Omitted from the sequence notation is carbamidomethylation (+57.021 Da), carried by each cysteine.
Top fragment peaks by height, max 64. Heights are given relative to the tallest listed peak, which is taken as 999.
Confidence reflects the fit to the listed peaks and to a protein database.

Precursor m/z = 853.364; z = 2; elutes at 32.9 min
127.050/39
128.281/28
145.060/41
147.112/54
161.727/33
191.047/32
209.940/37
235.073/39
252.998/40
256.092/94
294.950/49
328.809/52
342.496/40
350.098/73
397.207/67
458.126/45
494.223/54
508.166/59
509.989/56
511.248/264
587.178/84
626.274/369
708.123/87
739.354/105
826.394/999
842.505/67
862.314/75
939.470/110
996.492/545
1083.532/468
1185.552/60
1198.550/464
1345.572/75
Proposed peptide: GSESM(ox)DSGISLDNSYK
Probability correct: 99%
Modified residues: oxidation on M5
Molecular formula: C68H108N18O31S
Calculated mass: 1704.7149 Da
Taxon: Homo sapiens
Neutral mass: 1704.713 Da
Residues the ladder does not order: G1-S2, E3-S4, S14-Y15
Ions assigned: {"y7": 826.394, "y9": 996.492, "y10": 1083.532, "y11": 1198.550, "y5": 626.274, "y4": 511.248, "y8": 939.470, "y6": 739.354, "b3-H2O": 256.092, "y12": 1345.572, "b9-H2O": 862.314, "int. SM(ox)D": 350.098, "y3": 397.207, "b5": 508.166, "y4-NH3": 494.223, "y1": 147.112, "b2": 145.060, "b2-H2O": 127.050, "int. SM(ox)": 235.073}

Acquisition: The sample originates from Homo sapiens. Spectra were acquired by HCD fragmentation.